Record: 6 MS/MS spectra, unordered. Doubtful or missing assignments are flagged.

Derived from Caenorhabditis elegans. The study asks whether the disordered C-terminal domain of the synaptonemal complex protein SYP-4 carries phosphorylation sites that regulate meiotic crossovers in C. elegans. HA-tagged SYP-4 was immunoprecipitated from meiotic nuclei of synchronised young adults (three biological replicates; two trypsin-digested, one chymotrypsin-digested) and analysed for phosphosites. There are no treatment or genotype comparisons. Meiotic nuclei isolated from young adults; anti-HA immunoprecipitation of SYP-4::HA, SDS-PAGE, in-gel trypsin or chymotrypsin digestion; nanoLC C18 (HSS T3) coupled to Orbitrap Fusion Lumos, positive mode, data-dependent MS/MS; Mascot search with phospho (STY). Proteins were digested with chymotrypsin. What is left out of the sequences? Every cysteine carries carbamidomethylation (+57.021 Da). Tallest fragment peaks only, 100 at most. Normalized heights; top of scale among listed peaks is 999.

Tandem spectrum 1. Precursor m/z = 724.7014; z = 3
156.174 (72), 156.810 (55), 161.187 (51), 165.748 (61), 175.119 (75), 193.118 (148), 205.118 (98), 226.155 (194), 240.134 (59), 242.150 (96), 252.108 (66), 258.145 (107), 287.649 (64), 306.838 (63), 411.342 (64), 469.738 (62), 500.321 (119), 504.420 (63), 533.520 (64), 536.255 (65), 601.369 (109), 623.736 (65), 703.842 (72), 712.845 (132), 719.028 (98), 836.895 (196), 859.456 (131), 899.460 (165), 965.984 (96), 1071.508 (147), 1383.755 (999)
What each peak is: 500.321 y4, 601.369 y5, 859.456 y7, 965.984 y16++, 242.150 b2, 899.460 b7, 1071.508 b9, 536.255 b9++, 836.895 b14++, 258.145 y2-NH3, 469.738 b8-H2O++, 712.845 b12-H2O++, 719.028 prec-NH3+++
Call: IQEKREDGDNKEETPKQK, probability 0.90
Source protein: Calponin-homology (CH) domain-containing protein (fln-1, U4PBJ9)

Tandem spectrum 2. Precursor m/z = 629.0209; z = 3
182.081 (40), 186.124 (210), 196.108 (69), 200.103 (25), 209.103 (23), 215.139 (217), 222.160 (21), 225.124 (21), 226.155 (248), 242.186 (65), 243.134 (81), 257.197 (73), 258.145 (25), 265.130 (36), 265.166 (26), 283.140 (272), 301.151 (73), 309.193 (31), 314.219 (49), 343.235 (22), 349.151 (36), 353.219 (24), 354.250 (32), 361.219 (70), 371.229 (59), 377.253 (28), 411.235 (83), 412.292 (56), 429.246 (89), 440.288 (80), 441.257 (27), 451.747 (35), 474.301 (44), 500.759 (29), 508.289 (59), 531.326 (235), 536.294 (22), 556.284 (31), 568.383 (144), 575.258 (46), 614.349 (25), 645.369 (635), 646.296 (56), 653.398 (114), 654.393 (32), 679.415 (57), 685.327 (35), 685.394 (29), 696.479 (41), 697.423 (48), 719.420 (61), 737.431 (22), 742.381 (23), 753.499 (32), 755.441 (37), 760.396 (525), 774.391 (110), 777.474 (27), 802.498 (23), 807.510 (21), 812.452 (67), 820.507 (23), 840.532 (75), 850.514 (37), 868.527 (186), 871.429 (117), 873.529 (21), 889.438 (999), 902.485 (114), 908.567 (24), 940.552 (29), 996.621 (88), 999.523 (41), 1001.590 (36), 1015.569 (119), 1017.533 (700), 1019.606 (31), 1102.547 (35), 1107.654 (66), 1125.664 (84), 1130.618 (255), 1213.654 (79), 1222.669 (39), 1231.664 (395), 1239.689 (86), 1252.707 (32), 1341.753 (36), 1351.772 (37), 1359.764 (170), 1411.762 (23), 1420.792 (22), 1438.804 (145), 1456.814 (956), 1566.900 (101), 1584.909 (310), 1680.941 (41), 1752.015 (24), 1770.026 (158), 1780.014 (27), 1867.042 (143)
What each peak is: 361.219 y3, 474.301 y4, 531.326 y5, 645.369 y6, 760.396 y7, 889.438 y8, 1017.533 y9, 1130.618 y10, 1231.664 y11, 1359.764 y12, 1456.814 y13, 1584.909 y14, 1770.026 y16, 301.151 b3, 429.246 b4, 654.393 b6, 755.441 b7, 868.527 b8, 996.621 b9, 1125.664 b10, 1411.762 b13, 1680.941 b15, 1780.014 b16, 742.381 y7-H2O, 871.429 y8-H2O, 999.523 y9-H2O, 500.759 y9-NH3++, 1213.654 y11-H2O, 1341.753 y12-H2O, 1438.804 y13-H2O, 1566.900 y14-H2O, 1752.015 y16-H2O, 283.140 b3-H2O, 411.235 b4-H2O, 508.289 b5-H2O, 737.431 b7-H2O, 850.514 b8-H2O, 1107.654 b10-H2O, 840.532 a8, 186.124 internal-GK, 215.139 internal-TI, 226.155 internal-KP, 242.186 internal-IK, 257.197 internal-KK, 258.145 internal-KE, 314.219 internal-GKK, 343.235 internal-KTI, 353.219 internal-IKE-H2O, 354.250 internal-KKP, 371.229 internal-IKE, 440.288 internal-PKTI, 441.257 internal-NGIR, 568.383 internal-PKTIK, 697.423 internal-PKTIKE
Call: DGKKPKTIKEDNGIRVS, probability 0.99
Source protein: Probable 3-ketoacyl-CoA thiolase (hadb-1, P34255)

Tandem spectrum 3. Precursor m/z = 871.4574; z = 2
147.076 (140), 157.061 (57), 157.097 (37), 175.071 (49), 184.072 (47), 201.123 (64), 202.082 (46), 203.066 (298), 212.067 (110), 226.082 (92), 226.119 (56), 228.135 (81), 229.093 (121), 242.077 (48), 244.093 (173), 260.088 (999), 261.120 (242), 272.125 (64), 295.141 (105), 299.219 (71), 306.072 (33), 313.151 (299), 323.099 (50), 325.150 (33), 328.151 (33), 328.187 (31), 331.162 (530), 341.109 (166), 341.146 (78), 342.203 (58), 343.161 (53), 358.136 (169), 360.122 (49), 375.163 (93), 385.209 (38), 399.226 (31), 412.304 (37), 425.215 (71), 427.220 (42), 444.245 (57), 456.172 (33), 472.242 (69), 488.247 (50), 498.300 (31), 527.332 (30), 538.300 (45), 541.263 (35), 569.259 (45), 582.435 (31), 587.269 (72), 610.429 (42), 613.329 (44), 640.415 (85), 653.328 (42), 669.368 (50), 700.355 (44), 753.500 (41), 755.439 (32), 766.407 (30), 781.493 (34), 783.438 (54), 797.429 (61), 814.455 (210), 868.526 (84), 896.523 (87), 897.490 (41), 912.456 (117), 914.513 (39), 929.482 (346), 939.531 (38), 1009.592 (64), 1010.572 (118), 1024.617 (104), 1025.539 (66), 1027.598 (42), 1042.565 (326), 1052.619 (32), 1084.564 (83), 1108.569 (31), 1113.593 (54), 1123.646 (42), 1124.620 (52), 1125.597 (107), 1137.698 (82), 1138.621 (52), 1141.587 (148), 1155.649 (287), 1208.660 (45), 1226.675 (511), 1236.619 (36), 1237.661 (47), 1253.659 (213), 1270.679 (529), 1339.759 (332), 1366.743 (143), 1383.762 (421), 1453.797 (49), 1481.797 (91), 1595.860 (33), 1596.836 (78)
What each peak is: 147.076 y1, 261.120 y2, 375.163 y3, 488.247 y4, 814.455 y7, 929.482 y8, 1042.565 y9, 1155.649 y10, 1270.679 y11, 1383.762 y12, 203.066 b2, 260.088 b3, 472.242 b5, 587.269 b6, 700.355 b7, 1084.564 b10, 1141.587 b11, 1481.797 b14, 244.093 y2-NH3, 358.136 y3-NH3, 797.429 y7-NH3, 912.456 y8-NH3, 1025.539 y9-NH3, 1138.621 y10-NH3, 1253.659 y11-NH3, 1366.743 y12-NH3, 242.077 b3-H2O, 341.146 b4-H2O, 569.259 b6-H2O, 175.071 a2, 444.245 a5, 1113.593 a11, 1453.797 a14, 157.097 internal-GV, 228.135 internal-IN, 229.093 internal-NN, 272.125 internal-DGV, 328.187 internal-VID, 342.203 internal-IDL, 385.209 internal-DGVI
Call: SDGVIDLIDRGIINNQ, probability 0.99
Source protein: Acetyl-CoA hydrolase (CELE_ZK1320.9, Q09657)

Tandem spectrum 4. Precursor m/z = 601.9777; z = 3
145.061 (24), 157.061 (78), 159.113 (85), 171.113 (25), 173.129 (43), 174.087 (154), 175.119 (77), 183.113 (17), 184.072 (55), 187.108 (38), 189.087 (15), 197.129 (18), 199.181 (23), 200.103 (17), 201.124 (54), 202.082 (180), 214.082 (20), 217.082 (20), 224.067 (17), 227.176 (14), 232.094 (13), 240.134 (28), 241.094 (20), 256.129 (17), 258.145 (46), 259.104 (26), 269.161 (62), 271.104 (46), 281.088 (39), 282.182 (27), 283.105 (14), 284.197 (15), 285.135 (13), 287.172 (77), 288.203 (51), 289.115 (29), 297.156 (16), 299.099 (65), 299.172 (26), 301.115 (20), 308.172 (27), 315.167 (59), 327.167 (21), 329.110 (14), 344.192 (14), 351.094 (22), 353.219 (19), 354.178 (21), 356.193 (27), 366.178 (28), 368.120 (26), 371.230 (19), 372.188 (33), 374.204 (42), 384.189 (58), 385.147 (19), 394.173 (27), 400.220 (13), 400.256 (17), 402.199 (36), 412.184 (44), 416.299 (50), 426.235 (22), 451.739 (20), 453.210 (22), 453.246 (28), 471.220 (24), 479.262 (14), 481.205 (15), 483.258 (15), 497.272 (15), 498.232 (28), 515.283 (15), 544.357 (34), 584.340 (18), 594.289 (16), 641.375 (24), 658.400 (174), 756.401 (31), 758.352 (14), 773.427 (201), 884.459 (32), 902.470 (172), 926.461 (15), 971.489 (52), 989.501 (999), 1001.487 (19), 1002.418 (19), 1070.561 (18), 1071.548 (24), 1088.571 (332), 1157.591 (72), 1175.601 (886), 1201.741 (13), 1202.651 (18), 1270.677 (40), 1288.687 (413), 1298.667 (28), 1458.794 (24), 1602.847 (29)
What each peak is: 175.119 y1, 288.203 y2, 416.299 y3, 544.357 y4, 658.400 y5, 773.427 y6, 451.739 y7++, 989.501 y8, 1088.571 y9, 1175.601 y10, 1288.687 y11, 1458.794 y13, 1602.847 y15, 202.082 b2, 259.104 b3, 641.375 y5-NH3, 756.401 y6-NH3, 971.489 y8-H2O, 1070.561 y9-H2O, 1071.548 y9-NH3, 1157.591 y10-H2O, 1270.677 y11-H2O, 184.072 b2-H2O, 241.094 b3-H2O, 329.110 b4-NH3, 385.147 b5-H2O, 498.232 b6-H2O, 174.087 a2, 902.470 prec++, 145.061 internal-SG, 159.113 internal-SV-CO, 171.113 internal-GI, 173.129 internal-IS-CO, 183.113 internal-IS-H2O, 187.108 internal-SV, 189.087 internal-SE-CO, 199.181 internal-II-CO, 201.124 internal-IS, 214.082 internal-SGS-H2O, 217.082 internal-SE, 227.176 internal-II, 232.094 internal-SGS, 240.134 internal-SGI-H2O, 258.145 internal-SGI, 284.197 internal-GII, 289.115 internal-SGSG, 315.167 internal-GSGI, 371.230 internal-SGII
Call: NSGSGIISVSEDNQKIR, probability 0.90

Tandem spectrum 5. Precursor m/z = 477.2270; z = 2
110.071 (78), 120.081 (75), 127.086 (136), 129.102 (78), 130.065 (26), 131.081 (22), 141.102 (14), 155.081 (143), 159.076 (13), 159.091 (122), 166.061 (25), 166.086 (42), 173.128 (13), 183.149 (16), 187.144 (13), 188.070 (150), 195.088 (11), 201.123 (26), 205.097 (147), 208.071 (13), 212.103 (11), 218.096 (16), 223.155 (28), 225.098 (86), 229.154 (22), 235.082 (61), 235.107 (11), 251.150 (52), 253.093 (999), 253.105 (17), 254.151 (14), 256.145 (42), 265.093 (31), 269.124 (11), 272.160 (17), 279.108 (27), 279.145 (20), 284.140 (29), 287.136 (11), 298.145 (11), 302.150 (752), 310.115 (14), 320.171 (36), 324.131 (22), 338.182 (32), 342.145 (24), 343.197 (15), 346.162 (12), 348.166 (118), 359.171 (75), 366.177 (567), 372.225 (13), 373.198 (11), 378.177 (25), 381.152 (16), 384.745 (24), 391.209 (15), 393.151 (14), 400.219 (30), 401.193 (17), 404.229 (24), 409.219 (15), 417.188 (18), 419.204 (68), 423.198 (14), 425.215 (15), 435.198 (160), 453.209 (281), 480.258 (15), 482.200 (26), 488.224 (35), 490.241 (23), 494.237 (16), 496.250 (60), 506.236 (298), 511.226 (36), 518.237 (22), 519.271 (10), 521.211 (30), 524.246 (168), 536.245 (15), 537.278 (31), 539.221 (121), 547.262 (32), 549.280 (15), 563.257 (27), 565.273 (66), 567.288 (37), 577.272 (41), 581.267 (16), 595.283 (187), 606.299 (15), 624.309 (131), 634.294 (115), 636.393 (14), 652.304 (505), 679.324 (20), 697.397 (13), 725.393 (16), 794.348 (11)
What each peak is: 205.097 y1, 302.150 y2, 359.171 y3, 253.093 b2, 366.177 b3, 453.209 b4, 524.246 b5, 595.283 b6, 298.145 b6++, 652.304 b7, 284.140 y2-H2O, 235.082 b2-H2O, 348.166 b3-H2O, 435.198 b4-H2O, 506.236 b5-H2O, 577.272 b6-H2O, 634.294 b7-H2O, 225.098 a2, 338.182 a3, 425.215 a4, 496.250 a5, 567.288 a6, 624.309 a7, 127.086 internal-GP-CO, 131.081 internal-SA-CO, 155.081 internal-GP, 159.076 internal-SA, 173.128 internal-IS-CO, 201.123 internal-IS, 223.155 internal-HI-CO, 251.150 internal-HI, 254.151 internal-ISA-H2O, 272.160 internal-ISA, 287.136 internal-SAAG, 343.197 internal-ISAA, 409.219 internal-HISA, 110.071 imm(H), 159.091 imm(W)
Call: DHISAAGPW, probability 0.99
Source protein: Probable aconitate hydratase, mitochondrial (aco-2, P34455)

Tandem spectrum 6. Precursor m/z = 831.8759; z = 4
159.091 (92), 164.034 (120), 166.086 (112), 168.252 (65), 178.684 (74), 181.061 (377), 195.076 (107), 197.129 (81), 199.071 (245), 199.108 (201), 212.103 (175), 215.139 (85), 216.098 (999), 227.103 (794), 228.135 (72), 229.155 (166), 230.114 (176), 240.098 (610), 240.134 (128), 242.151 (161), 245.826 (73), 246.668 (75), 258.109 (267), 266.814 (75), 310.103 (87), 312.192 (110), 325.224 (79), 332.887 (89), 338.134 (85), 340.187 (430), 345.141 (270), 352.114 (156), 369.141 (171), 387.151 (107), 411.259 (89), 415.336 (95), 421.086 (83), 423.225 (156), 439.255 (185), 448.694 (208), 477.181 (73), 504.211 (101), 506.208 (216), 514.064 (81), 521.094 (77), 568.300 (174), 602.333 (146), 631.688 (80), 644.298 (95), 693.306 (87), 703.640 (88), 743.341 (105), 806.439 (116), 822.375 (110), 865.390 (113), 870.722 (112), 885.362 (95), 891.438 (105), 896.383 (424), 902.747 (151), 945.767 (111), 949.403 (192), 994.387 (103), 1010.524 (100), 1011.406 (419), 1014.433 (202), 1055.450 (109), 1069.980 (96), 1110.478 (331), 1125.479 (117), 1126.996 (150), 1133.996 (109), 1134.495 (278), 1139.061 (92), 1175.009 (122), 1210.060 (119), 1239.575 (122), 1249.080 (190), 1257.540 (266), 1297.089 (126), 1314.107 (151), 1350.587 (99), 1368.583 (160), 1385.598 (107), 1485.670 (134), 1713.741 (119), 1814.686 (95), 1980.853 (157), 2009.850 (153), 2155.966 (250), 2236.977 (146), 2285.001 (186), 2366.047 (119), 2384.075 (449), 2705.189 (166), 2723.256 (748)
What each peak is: 896.383 y8, 1011.406 y9, 1110.478 y10, 1257.540 y11, 1385.598 y12, 1713.741 y15, 2155.966 y19, 2285.001 y20, 2384.075 y21, 1249.080 y22++, 2723.256 y24, 216.098 b2, 345.141 b3, 242.151 y2-H2O, 994.387 y9-NH3, 1368.583 y12-NH3, 2009.850 y18-H2O, 1069.980 y19-NH3++, 1133.996 y20-H2O++, 1134.495 y20-NH3++, 2366.047 y21-H2O, 199.071 b2-NH3, 228.135 internal-VGA, 340.187 internal-PEI, 369.141 internal-EQE-H2O, 387.151 internal-EQE, 439.255 internal-PEIV, 568.300 internal-PEIVE
Call: SQEQEPEIVEKQADNDVQFVDDQQVGAQL, carrying a calcium ion in place of two protons (+37.947 Da) at an undetermined site, probability 0.40